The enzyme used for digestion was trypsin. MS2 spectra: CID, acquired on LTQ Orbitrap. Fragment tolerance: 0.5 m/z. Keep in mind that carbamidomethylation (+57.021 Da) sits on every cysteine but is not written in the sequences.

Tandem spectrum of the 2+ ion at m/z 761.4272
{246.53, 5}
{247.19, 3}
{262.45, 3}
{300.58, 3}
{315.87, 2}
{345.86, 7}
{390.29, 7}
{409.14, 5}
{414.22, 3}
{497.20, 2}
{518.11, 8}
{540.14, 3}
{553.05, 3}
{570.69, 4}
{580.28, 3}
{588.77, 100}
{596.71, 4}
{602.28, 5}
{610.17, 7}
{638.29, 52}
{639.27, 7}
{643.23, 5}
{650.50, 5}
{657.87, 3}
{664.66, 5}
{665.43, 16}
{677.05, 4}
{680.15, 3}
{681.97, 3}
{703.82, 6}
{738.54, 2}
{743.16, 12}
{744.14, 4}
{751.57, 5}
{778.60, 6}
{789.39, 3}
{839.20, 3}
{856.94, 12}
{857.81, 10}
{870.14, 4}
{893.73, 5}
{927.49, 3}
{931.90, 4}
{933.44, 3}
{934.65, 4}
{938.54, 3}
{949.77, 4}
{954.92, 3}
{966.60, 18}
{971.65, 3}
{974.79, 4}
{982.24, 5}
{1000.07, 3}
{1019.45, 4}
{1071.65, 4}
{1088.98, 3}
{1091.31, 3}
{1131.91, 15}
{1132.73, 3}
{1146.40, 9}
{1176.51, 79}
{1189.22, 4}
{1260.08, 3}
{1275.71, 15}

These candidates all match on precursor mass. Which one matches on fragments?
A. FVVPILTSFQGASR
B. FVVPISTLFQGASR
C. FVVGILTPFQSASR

Chosen: B (FVVPISTLFQGASR). Matched b and y fragment ions: 15 for A, 18 for B and 10 for C.

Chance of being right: 99%
Ion assignments:
b2: 247.19
y4: 390.29
y11^2+: 588.77
y12^2+: 638.29
y6: 665.43
y7: 778.60
y9: 966.60
y11: 1176.51
y12: 1275.71